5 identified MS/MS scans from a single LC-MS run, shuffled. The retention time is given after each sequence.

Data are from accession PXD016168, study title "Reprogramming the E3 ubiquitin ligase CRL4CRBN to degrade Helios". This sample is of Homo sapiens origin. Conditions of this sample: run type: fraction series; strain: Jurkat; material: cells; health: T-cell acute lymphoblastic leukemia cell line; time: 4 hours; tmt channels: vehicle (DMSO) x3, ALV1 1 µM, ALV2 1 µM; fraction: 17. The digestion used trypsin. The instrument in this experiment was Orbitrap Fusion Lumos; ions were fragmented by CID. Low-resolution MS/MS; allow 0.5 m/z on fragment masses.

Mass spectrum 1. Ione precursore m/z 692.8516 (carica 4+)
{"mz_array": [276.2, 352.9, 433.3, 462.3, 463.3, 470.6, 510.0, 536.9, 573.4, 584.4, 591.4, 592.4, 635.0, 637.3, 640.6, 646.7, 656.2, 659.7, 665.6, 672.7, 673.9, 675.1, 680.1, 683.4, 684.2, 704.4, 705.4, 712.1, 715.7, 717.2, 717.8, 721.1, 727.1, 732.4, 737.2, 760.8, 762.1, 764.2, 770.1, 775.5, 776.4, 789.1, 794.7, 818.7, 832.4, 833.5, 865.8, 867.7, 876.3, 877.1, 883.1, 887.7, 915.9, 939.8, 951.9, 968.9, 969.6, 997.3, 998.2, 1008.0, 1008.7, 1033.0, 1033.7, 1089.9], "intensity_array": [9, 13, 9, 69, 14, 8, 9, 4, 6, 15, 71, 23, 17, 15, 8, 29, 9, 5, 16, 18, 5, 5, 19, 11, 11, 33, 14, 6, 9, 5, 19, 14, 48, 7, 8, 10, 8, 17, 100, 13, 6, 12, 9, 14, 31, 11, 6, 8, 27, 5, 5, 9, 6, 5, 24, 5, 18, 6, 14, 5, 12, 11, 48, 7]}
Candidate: YPALHK[TMT6plex]PENQDIDWGALEGETR
Assignment confidence: secure, 99%
Interpreted peaks: b18³⁺ (770.1), y5 (591.4), y4 (462.3), b17³⁺ (727.1), y6 (704.4), y8 (832.4), b14³⁺ (646.7), b13²⁺ (876.3), y5 isotope (592.4), b15³⁺ (665.6), y4 isotope (463.3), y6 isotope (705.4), b12²⁺ (818.7), y7 or y18³⁺ (775.5), y6²⁺ (352.9), a7 (1008.7), b19³⁺ (789.1), b16²⁺ (1033.0), y8 isotope (833.5), y2 (276.2), y9²⁺ or b7-H2O²⁺ (510.0), b6²⁺ (470.6), b11²⁺ (762.1), b17²⁺ (1089.9), y5-H2O (573.4), b14²⁺ (968.9), b6 (939.8)
Recorded at 102.7 min

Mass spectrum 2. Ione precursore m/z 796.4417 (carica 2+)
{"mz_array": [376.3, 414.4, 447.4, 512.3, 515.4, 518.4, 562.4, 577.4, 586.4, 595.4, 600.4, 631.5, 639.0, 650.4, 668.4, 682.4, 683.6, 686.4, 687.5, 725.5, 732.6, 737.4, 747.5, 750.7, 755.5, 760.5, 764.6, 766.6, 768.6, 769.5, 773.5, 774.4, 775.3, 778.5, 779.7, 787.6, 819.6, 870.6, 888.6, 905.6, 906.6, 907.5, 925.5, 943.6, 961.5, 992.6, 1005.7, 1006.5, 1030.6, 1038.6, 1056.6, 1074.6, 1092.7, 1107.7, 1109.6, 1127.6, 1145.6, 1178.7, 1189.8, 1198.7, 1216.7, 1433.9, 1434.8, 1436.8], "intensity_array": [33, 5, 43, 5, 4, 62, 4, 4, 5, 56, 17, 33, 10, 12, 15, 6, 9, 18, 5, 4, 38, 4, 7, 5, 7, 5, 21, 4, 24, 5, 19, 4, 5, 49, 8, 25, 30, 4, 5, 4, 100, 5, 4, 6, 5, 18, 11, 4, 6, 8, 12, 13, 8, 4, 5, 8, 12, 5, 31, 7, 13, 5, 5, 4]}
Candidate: LDSSPSVSSTLAAK[TMT6plex]
Assignment confidence: secure, 99%
Interpreted peaks: y7 (906.6), y3 (518.4), y10²⁺ (595.4), y2 (447.4), y5 (732.6), y1 (376.3), y4 (631.5), y10 (1189.8), y6 (819.6), parent-H2O²⁺ (787.6), b8 (773.5), b7 (686.4), b7-H2O (668.4), b13 (1216.7), b11 (1074.6), b11-H2O (1056.6), b12 (1145.6), y8 (1005.7), y11²⁺ (639.0), b12-H2O (1127.6), y9 (1092.7), b13-H2O (1198.7), b8-H2O (755.5), y12²⁺ (682.4), b10-H2O (943.6), y7 isotope (907.5), b10 (961.5), b7 isotope (687.5), y7-H2O (888.6), b8 isotope (774.4)
Recorded at 51.0 min

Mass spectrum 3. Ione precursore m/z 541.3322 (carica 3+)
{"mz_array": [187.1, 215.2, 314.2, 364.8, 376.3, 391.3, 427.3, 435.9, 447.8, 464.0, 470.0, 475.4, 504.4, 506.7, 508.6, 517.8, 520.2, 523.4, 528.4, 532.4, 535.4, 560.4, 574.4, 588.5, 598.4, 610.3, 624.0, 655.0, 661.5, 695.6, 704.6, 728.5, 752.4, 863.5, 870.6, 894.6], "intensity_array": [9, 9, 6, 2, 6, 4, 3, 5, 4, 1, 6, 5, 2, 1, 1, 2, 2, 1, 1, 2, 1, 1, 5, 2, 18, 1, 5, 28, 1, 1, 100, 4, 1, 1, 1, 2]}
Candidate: TIVITSHPGQIVK[TMT6plex]
Assignment confidence: secure, 99%
Interpreted peaks: y11²⁺ (704.6), y10²⁺ (655.0), y9²⁺ (598.4), b2 (215.2), a2 (187.1), y11³⁺ (470.0), b3 (314.2), y1 (376.3), y2 (475.4), b11²⁺ (574.4), y6²⁺ (435.9), b12²⁺ (624.0), b4 (427.3), y7²⁺ (504.4), b7 (752.4), y6 (870.6)
Recorded at 53.6 min

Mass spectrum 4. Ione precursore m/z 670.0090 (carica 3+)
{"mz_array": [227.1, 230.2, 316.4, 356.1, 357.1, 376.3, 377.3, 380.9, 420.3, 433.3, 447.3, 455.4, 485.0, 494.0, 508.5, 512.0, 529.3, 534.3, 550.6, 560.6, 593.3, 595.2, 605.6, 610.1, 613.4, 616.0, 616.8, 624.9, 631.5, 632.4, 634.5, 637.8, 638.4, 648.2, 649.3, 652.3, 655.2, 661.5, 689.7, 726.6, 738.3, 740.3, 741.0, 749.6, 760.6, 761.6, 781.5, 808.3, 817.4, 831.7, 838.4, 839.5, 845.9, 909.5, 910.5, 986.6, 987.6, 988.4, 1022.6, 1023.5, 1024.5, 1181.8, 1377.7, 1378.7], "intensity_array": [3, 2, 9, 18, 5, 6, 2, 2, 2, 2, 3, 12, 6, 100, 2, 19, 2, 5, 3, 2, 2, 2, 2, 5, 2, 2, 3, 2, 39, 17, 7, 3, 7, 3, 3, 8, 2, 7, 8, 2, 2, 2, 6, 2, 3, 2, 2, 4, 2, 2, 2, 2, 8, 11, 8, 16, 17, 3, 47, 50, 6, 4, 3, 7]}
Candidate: [TMT6plex]-M[Oxidation]MGSADALPEEPSAK[TMT6plex]
Assignment confidence: probable, 85%
Close rivals: [TMT6plex]-MM[Oxidation]GSADALPEEPSAK[TMT6plex] (outside chance, 15%)
Too few site-determining ions to place the modification firmly.
Interpreted peaks (first sequence): y7²⁺ (494.0), b8 (1022.6), y4 (631.5), b8²⁺ (512.0), y4 isotope (632.4), y7 (986.6), b7²⁺ (455.4), b7 (909.5), y4²⁺ (316.4), b7 isotope (910.5), b4 (652.3), y1 (376.3), y7-H2O²⁺ (485.0), y3 (534.3), y5 (760.6), b11 (1377.7), y2 (447.3), y8²⁺ (550.6), b6 (838.4), b10-H2O²⁺ (616.0), y5²⁺ (380.9)
Recorded at 65.7 min

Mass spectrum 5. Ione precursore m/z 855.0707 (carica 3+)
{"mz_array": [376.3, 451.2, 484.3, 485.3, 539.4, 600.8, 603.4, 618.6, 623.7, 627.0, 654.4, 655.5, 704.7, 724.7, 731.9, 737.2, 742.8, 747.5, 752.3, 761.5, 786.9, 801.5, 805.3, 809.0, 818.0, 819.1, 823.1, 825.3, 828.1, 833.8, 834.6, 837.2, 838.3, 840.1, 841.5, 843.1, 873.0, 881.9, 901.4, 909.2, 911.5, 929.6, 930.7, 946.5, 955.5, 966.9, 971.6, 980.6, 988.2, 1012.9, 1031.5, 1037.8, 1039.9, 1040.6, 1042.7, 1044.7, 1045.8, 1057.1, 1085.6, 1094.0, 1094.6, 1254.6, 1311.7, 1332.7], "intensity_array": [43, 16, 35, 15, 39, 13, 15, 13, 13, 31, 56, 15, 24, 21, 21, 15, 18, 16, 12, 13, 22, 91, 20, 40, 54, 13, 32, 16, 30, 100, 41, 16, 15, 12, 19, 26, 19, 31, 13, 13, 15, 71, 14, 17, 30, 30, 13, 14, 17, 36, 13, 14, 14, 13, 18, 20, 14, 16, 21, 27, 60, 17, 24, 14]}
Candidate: GRDDC[Carbamidomethyl]GTFEDTGPLLQFDYK[TMT6plex]
Assignment confidence: secure, 99%
Interpreted peaks: y4 (801.5), y5 (929.6), b19²⁺ (1094.6), y3 (654.4), b15²⁺ (818.0), y1 (376.3), b15-H2O²⁺ (809.0), y2 (539.4), b18²⁺ (1012.9), b16²⁺ (881.9), y8²⁺ (627.0), y12²⁺ (828.1), b17²⁺ (955.5), b13²⁺ (704.7), b12 (1311.7), b19-H2O²⁺ (1085.6), b16-H2O²⁺ (873.0), y6 (1042.7), b17-H2O²⁺ (946.5), b11 (1254.6), y3 isotope (655.5), y5 isotope (930.7), y15²⁺ (980.6), b14²⁺ (761.5), y13²⁺ (901.4)
Recorded at 142.7 min